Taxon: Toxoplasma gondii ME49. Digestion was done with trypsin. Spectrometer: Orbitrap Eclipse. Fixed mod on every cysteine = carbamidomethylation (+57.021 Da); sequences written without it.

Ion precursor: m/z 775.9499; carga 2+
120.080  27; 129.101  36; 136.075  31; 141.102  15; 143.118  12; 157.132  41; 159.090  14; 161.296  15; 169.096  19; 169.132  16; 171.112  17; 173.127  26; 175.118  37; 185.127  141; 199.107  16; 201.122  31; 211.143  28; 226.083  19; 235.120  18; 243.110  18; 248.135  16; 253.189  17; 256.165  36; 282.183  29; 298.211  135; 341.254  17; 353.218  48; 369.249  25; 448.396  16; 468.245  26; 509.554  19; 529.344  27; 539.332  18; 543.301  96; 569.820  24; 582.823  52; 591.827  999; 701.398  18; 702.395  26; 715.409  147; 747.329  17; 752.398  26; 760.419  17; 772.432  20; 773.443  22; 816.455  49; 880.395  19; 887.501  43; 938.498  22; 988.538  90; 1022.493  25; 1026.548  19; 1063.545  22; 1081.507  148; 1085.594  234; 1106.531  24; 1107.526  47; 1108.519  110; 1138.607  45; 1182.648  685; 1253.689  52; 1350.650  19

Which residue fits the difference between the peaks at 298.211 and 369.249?
The distance between the peaks is 71.038, which fits the residue mass of alanine (A), 71.037.

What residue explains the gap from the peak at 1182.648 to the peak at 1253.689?
They sit 71.041 apart, and that matches alanine (A) (residue mass 71.037).

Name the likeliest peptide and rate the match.
- IALAPPTATPLAASTR (99%)

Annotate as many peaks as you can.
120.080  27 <?>; 129.101  36 <?>; 136.075  31 <?>; 141.102  15 <internal AP-CO>; 143.118  12 <?>; 157.132  41 <a2>; 159.090  14 <?>; 161.296  15 <?>; 169.096  19 <internal AP>; 169.132  16 <?>; 171.112  17 <internal PT-CO>; 173.127  26 <?>; 175.118  37 <y1>; 185.127  141 <b2>; 199.107  16 <internal PT>; 201.122  31 <?>; 211.143  28 <internal PL>; 226.083  19 <?>; 235.120  18 <?>; 243.110  18 <?>; 248.135  16 <?>; 253.189  17 <?>; 256.165  36 <internal ALA>; 282.183  29 <internal LAP>; 298.211  135 <b3>; 341.254  17 <a4>; 353.218  48 <internal ALAP>; 369.249  25 <b4>; 448.396  16 <?>; 468.245  26 <internal PPTAT>; 509.554  19 <?>; 529.344  27 <?>; 539.332  18 <?>; 543.301  96 <y11++>; 569.820  24 <?>; 582.823  52 <y12-H2O++>; 591.827  999 <y12++>; 701.398  18 <?>; 702.395  26 <?>; 715.409  147 <y7>; 747.329  17 <?>; 752.398  26 <?>; 760.419  17 <?>; 772.432  20 <?>; 773.443  22 <?>; 816.455  49 <y8>; 880.395  19 <?>; 887.501  43 <y9>; 938.498  22 <?>; 988.538  90 <y10>; 1022.493  25 <?>; 1026.548  19 <?>; 1063.545  22 <?>; 1081.507  148 <?>; 1085.594  234 <y11>; 1106.531  24 <?>; 1107.526  47 <?>; 1108.519  110 <?>; 1138.607  45 <?>; 1182.648  685 <y12>; 1253.689  52 <y13>; 1350.650  19 <?>

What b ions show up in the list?
b2, b3 and b4.